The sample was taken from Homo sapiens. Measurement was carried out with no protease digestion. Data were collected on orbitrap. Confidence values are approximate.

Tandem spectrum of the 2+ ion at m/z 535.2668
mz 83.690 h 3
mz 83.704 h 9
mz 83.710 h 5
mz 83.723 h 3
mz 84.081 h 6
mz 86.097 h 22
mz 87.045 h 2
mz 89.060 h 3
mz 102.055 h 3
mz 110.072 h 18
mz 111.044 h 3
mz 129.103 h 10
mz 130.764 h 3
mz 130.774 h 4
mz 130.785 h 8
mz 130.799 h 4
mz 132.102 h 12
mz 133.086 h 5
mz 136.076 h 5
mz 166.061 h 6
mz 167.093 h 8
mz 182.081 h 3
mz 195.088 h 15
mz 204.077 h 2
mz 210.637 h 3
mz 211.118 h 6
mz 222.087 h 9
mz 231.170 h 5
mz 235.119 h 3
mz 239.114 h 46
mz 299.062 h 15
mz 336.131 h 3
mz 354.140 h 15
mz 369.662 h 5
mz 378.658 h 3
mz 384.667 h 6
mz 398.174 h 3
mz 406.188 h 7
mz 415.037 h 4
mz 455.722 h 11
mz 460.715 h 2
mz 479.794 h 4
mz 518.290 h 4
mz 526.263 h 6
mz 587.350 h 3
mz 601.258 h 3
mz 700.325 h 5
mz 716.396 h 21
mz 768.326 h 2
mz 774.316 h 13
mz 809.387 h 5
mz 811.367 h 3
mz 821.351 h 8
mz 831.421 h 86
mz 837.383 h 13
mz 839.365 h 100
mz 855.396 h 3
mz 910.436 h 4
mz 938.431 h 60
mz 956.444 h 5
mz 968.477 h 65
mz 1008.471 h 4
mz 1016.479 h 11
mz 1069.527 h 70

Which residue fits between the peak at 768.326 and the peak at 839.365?
Taking the difference yields 71.039, in agreement with alanine (A), residue mass 71.037.

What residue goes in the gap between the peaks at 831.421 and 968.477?
gap=137.056; residue=histidine (H); residue mass=137.059

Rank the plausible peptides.
THDEREAVI
Probability: 0.99

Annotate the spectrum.
y1 132.102 | y2 231.170 | y5 587.350 | y6 716.396 | y7 831.421 | y8 968.477 | b2 239.114 | b3 354.140 | b6 768.326 | b6^2 384.667 | b7 839.365 | b8 938.431 | b3-H2O 336.131 | b7-H2O 821.351 | b8-H2O^2 460.715 | a2 211.118 | a7 811.367 | a8 910.436 | prec-H2O^2 526.263 | prec 1069.527 | immonium L/I 86.097 | immonium E 102.055 | immonium H 110.072

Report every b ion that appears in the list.
b2, b3, b6, b7 and b8.

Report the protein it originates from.
Phosphorylase b kinase regulatory subunit beta (PHKB, Q93100), residues 841 to 849.

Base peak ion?
The peak at m/z 839.365 is b7: the first 7 residues (THDEREA), charge 1+.

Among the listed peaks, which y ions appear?
y1, y2, y5, y6, y7 and y8.